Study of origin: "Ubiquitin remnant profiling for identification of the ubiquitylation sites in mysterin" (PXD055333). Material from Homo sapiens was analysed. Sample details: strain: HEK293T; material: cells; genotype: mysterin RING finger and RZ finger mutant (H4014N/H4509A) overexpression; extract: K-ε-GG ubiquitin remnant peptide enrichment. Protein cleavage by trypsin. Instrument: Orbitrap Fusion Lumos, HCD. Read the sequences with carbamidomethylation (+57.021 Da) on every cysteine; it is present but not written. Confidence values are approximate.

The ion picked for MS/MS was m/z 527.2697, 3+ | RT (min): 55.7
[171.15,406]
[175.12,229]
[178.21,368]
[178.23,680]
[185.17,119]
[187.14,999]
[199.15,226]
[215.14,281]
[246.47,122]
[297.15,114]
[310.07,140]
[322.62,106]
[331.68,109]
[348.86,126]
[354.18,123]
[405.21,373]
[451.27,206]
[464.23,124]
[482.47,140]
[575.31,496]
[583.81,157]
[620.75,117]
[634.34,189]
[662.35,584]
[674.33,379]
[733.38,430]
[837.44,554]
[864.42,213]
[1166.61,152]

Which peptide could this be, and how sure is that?
TLQK(gg)MMASGLTER (very high)

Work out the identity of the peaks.
y1 = 175.12 | a2 = 187.14 | b2 = 215.14 | y6(2+) = 331.68 | y3 = 405.21 | y5 = 575.31 | y6 = 662.35 | y11-H2O(2+) = 674.33 | y7 = 733.38 | y8 = 864.42

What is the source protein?
ATP-binding cassette sub-family F member 2 (ABCF2, Q9UG63), residues 362 to 374.

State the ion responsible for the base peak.
Ion: a2. m/z: 187.14. Corresponds to the first 2 residues (TL), charge 1+, minus CO.

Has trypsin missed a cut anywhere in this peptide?
No, none.

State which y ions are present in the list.
y1, y3, y5, y6, y7 and y8.